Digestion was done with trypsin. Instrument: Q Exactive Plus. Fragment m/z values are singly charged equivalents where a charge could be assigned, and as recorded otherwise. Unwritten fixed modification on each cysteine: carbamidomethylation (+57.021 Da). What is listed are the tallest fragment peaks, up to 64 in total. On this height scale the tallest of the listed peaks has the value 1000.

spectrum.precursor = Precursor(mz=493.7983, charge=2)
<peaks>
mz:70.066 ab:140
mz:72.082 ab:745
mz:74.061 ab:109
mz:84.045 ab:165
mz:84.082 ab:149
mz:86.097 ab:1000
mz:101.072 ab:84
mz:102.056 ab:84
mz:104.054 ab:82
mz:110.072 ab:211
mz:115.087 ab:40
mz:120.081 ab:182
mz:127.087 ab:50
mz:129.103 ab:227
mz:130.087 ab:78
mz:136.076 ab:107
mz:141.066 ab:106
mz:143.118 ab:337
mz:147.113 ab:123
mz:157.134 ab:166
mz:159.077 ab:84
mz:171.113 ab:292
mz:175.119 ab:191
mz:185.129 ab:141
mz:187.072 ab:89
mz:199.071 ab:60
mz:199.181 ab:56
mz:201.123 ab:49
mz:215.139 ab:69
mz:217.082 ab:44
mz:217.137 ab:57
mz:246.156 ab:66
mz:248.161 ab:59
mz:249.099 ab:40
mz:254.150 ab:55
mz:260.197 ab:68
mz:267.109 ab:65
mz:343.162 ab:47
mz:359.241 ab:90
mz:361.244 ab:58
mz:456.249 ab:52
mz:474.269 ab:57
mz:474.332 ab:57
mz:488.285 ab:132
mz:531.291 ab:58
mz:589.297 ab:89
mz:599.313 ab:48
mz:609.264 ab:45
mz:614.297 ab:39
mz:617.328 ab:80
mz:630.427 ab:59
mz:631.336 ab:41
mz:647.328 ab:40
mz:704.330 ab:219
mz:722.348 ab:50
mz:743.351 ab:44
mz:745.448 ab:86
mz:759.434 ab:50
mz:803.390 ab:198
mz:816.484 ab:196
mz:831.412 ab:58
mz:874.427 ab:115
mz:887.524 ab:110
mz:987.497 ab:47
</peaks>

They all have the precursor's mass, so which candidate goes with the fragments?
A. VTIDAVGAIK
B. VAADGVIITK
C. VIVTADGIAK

The peptide is VAADGVIITK (B). Matched ions (b and y): 4 for A, 9 for B and 2 for C.

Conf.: 0.99
Marked peaks: 72.082 [Imm-V], 74.061 [Imm-T], 84.082 [Imm-K-NH3], 86.097 [Imm-L/I], 129.103 [y1-H2O+], 130.087 [y1-NH3+], 143.118 [a2+], 147.113 [y1+], 159.077 [int. AD-CO], 171.113 [b2+], 187.072 [int. AD], 215.139 [int. IT], 248.161 [y2+], 343.162 [int. ADGV], 361.244 [y3+], 474.332 [y4+], 630.427 [y6+], 745.448 [y7+], 816.484 [y8+], 887.524 [y9+]